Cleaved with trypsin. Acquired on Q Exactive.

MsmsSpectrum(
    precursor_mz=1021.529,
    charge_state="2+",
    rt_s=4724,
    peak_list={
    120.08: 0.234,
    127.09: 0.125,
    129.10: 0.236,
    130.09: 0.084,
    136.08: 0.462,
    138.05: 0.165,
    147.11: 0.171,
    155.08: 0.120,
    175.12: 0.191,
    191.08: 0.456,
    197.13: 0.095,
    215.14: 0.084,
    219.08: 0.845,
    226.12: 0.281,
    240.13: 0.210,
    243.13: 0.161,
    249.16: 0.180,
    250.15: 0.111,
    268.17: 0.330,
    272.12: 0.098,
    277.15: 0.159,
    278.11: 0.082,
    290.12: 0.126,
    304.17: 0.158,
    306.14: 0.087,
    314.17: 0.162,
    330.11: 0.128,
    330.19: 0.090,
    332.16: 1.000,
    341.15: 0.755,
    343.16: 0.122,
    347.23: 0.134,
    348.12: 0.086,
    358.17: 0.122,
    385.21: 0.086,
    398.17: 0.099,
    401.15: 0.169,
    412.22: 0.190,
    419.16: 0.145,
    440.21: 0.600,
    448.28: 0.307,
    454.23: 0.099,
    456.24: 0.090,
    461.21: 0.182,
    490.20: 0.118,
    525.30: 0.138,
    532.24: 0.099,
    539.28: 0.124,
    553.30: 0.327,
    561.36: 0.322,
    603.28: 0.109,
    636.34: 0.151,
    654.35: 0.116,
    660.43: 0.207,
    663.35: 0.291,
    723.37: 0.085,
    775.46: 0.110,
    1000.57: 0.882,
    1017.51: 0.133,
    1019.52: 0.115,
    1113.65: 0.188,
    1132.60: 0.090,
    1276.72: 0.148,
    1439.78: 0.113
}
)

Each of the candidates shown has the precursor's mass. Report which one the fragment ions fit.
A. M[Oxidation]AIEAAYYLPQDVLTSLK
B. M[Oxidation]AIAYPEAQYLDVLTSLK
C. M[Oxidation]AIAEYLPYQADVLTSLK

Choose A, M[Oxidation]AIEAAYYLPQDVLTSLK.

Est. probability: 0.99
Fragment ions: y1+ (147.11), y3+ (347.23), y4+ (448.28), y5+ (561.36), y6+ (660.43), y7+ (775.46), y9+ (1000.57), y10+ (1113.65), y11+ (1276.72), y12+ (1439.78), b2+ (219.08), b3+ (332.16), b4+ (461.21), b5+ (532.24), b6+ (603.28), y1-H2O+ (129.10), y1-NH3+ (130.09), b2-CH4SO+ (155.08), b3-CH4SO+ (268.17), b6-CH4SO+ (539.28), a2+ (191.08), a3+ (304.17), internal LT-H2O (197.13), internal LT (215.14), internal PQ (226.12), internal IE (243.13), internal YL-CO (249.16), internal EAA (272.12), internal YL (277.15), internal AAY (306.14), internal AIE (314.17), internal PQD (341.15), internal QDV (343.16), internal AIEA (385.21), internal AYY (398.17), internal PQDV (440.21), internal LPQD (454.23), internal QDVL (456.24), internal PQDVL (553.30), internal PQDVLT (654.35), immonium Y (136.08)